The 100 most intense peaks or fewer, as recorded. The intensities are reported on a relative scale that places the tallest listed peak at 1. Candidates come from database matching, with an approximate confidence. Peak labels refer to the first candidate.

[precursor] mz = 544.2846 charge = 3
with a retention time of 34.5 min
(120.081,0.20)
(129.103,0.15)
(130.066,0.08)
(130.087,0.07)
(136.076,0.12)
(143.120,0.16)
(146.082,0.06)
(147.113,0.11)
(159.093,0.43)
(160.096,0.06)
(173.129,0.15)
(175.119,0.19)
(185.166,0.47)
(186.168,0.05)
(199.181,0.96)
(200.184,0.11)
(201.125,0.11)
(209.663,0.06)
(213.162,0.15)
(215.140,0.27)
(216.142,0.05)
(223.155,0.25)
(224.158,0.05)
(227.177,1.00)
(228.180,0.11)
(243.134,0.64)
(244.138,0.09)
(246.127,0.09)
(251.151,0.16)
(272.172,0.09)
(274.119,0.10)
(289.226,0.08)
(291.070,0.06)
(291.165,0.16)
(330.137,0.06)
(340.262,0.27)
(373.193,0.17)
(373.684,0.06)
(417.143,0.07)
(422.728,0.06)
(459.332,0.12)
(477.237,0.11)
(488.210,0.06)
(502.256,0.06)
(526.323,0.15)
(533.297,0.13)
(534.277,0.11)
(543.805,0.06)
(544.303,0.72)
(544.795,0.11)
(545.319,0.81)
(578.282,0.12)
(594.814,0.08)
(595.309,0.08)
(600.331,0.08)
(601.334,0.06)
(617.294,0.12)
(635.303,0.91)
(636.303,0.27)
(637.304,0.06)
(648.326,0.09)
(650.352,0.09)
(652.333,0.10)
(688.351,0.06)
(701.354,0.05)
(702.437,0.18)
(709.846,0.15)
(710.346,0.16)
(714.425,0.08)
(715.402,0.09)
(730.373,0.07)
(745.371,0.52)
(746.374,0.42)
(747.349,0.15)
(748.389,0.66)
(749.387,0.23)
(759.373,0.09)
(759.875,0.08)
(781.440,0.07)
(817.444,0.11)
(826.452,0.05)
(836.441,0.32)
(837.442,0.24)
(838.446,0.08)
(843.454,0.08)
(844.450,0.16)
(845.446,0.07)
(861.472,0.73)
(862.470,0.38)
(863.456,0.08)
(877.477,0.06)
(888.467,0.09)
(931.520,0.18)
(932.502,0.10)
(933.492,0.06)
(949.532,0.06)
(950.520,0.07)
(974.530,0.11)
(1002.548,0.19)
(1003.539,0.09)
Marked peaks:
y1 +K 147.11
y2 +K[Methyl] 289.23
y4 +GL 459.33
y6 +GW 702.44
y8 +ND 931.52
y9 +A 1002.55
y10^2+ +W 594.81
y11^2+ +D 652.33
y12^2+ +D 709.85
y13^2+ +V 759.37
b2 +IV 213.16
y1-H2O 129.10
y1-NH3 130.09
a2 185.17
imm W 159.09
imm W M+1 160.10
a2 M+1 186.17
y12^2+ M+1 710.35
y13^2+ M+1 759.88
Candidate sequences:
1) IVDDWANDGWGLK[Methyl]K, probability 75%
Neutral mass: 1629.832 Da

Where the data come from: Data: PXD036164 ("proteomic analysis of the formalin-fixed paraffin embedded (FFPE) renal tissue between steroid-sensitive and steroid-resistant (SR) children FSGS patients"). The sample under study is from Homo sapiens. The protease used was trypsin. How were the spectra acquired? On Q Exactive HF, using HCD.